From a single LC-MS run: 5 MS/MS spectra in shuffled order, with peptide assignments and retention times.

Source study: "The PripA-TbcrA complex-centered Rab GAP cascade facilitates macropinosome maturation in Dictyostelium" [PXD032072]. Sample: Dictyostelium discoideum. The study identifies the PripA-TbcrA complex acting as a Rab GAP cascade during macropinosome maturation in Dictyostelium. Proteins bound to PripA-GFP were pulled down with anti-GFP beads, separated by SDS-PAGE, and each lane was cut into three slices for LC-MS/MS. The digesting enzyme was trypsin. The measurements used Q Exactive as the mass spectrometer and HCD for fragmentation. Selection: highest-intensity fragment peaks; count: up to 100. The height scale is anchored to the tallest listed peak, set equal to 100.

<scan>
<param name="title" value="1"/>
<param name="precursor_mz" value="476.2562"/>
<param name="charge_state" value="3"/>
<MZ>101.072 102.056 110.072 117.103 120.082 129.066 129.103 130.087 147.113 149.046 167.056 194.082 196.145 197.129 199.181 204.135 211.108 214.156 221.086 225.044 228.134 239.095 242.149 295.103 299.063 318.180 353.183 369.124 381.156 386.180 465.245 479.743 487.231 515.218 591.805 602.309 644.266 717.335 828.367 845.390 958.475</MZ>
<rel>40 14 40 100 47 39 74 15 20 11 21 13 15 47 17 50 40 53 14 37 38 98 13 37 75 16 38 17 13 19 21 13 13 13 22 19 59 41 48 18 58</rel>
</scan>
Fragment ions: y1 +K 147.113 | y2 +G 204.135 | y3 +N 318.180 | y4 +F 465.245 | y5 +H 602.309 | y6 +D 717.335 | y7 +Q 845.390 | y8 +L 958.475 | y8^2 479.743 | b2 +VQ 228.134 | y1-H2O 129.103 | y1-NH3 130.087 | y7-NH3 828.367 | y10-NH3^2 591.805 | b2-NH3 211.108 | QDH internal 381.156 | imm(Q) 101.072 | imm(H) 110.072 | imm(F) 120.082
Putative peptide: VQQLLQDHFNGK
Certainty: secure, 99%
Could also be: none found
Elution time: 29.1 minutes

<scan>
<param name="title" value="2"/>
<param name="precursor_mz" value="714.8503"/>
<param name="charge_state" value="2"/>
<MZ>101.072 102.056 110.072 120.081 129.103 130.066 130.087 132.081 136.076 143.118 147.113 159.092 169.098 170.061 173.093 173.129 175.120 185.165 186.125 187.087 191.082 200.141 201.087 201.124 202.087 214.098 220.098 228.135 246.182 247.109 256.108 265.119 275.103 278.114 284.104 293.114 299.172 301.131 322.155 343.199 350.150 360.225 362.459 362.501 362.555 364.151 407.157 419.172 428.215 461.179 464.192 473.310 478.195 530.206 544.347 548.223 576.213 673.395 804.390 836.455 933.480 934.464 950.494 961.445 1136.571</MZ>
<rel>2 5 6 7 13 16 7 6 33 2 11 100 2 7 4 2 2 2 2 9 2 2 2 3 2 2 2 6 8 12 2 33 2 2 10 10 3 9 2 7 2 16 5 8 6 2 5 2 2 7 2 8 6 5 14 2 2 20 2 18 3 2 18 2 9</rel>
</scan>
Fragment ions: y1 +K 147.113 | y2 +V 246.182 | y3 +N 360.225 | y4 +L 473.310 | y5 +A 544.347 | y6 +E 673.395 | y7 +Y 836.455 | y8 +N 950.494 | y9 +W 1136.571 | b2 +EY 293.114 | y1-H2O 129.103 | y1-NH3 130.087 | y3-NH3 343.199 | y8-NH3 933.480 | b2-H2O 275.103 | b3-H2O 461.179 | b4-NH3 576.213 | a1 102.056 | a2 265.119 | EA-CO internal 173.093 | LN-CO internal 200.141 | EA internal 201.087 | LN internal 228.135 | NY internal 278.114 | ALN internal 299.172 | WN internal 301.131 | YW-CO internal 322.155 | YW internal 350.150 | YEA internal 364.151 | NYE internal 407.157 | EALN internal 428.215 | YWN internal 464.192 | NYEA internal 478.195 | imm(Y) 136.076 | imm(W) 159.092
Putative peptide: EYWNYEALNVK
Certainty: secure, 99%
Could also be: none found
Elution time: 49.2 minutes

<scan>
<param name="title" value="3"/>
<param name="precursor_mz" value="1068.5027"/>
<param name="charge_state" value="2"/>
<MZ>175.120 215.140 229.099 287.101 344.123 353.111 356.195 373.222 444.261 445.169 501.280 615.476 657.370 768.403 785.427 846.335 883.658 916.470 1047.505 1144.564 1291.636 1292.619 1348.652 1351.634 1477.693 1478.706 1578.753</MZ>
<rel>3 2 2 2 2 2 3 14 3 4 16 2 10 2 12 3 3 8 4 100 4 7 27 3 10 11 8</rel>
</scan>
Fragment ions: y1 +R 175.120 | y3 +PT 373.222 | y4 +A 444.261 | y5 +G 501.280 | y7 +GV 657.370 | y8 +Q 785.427 | y9 +M 916.470 | y10 +M 1047.505 | y11 +P 1144.564 | y12 +F 1291.636 | y13 +G 1348.652 | y14 +E 1477.693 | y15 +T 1578.753 | b2 +IT 215.140 | y3-NH3 356.195 | y8-NH3 768.403 | PM internal 229.099 | GND internal 287.101 | GGND internal 344.123 | y14 M+1 1478.706
Putative peptide: ITGGNDTEGFPMMQGVGAPTR
Certainty: secure, 99%
Could also be: none found
Elution time: 51.6 minutes

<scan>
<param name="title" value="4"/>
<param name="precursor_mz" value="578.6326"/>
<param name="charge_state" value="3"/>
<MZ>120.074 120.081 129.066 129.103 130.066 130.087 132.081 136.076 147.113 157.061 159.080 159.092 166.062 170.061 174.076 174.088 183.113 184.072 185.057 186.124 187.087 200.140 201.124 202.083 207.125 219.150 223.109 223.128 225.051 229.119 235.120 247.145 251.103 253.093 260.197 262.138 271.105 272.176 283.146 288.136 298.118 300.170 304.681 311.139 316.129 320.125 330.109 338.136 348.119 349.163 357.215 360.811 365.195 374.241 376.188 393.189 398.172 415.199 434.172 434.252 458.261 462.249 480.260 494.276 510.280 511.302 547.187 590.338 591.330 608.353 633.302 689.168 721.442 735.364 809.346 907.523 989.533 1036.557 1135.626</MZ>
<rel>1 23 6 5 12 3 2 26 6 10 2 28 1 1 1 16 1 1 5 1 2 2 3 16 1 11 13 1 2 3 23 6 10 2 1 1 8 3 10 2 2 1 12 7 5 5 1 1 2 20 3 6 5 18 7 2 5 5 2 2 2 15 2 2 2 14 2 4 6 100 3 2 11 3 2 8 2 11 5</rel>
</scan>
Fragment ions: y1 +K 147.113 | y2 +I 260.197 | y3 +N 374.241 | y4 +H 511.302 | y5 +P 608.353 | y5^2 304.681 | y6 +I 721.442 | y7 +W 907.523 | y8 +E 1036.557 | y9 +V 1135.626 | b2 +NS 202.083 | y1-H2O 129.103 | y1-NH3 130.087 | y3-NH3 357.215 | y4-NH3 494.276 | y5-NH3 591.330 | b2-H2O 184.072 | b2-NH3 185.057 | b3-H2O 271.105 | b4-H2O 434.172 | b7-H2O 809.346 | a2 174.088 | VE-CO internal 201.124 | PH-CO internal 207.125 | FV-CO internal 219.150 | SY-CO internal 223.109 | VE internal 229.119 | PH internal 235.120 | FV internal 247.145 | SY internal 251.103 | WI-CO internal 272.176 | YF-CO internal 283.146 | EW-CO internal 288.136 | EW-H2O internal 298.118 | WI internal 300.170 | YF internal 311.139 | EW internal 316.129 | SSY-H2O internal 320.125 | SSY internal 338.136 | PHN internal 349.163 | HNI internal 365.195 | FVE internal 376.188 | SYF internal 398.172 | VEW internal 415.199 | IPHN internal 462.249 | imm(F) 120.081 | imm(Y) 136.076 | imm(W) 159.092
Putative peptide: NSSYFVEWIPHNIK
Certainty: secure, 99%
Could also be: none found
Elution time: 53.1 minutes

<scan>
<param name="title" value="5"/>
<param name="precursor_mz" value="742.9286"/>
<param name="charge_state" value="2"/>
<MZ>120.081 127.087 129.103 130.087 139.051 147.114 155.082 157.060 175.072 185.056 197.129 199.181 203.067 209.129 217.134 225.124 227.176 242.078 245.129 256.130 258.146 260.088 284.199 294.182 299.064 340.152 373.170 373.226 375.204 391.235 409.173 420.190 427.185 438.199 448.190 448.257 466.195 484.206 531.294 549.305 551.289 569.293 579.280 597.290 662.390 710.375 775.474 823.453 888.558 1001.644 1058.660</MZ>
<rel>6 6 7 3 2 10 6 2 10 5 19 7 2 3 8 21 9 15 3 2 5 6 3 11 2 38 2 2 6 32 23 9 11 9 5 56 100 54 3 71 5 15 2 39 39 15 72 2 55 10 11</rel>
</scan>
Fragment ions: y1 +K 147.114 | y2 +F 294.182 | y3 +P 391.235 | y4 +G 448.257 | y5 +T 549.305 | y6 +I 662.390 | y7 +L 775.474 | y8 +I 888.558 | y9 +L 1001.644 | y10 +G 1058.660 | b2 +[-17.0265]-QL 225.124 | b3 +D 340.152 | b4 +S 427.185 | b5 +G 484.206 | b6 +L 597.290 | b7 +I 710.375 | b8 +L 823.453 | y1-H2O 129.103 | y1-NH3 130.087 | y3-H2O 373.226 | y5-H2O 531.294 | b4-H2O 409.173 | b5-H2O 466.195 | b6-H2O 579.280 | a2 197.129 | a6 569.293 | GP-CO internal 127.087 | GP internal 155.082 | DS-CO internal 175.072 | DS-H2O internal 185.056 | LI-CO internal 199.181 | DS internal 203.067 | PF-CO internal 217.134 | LI internal 227.176 | DSG-H2O internal 242.078 | PF internal 245.129 | TGP internal 256.130 | SGL internal 258.146 | DSG internal 260.088 | GLI internal 284.199 | LDSG internal 373.170 | imm(F) 120.081
Putative peptide: [-17.0265]-QLDSGLILITGPFK
Certainty: secure, 99%
Could also be: none found
Elution time: 87.3 minutes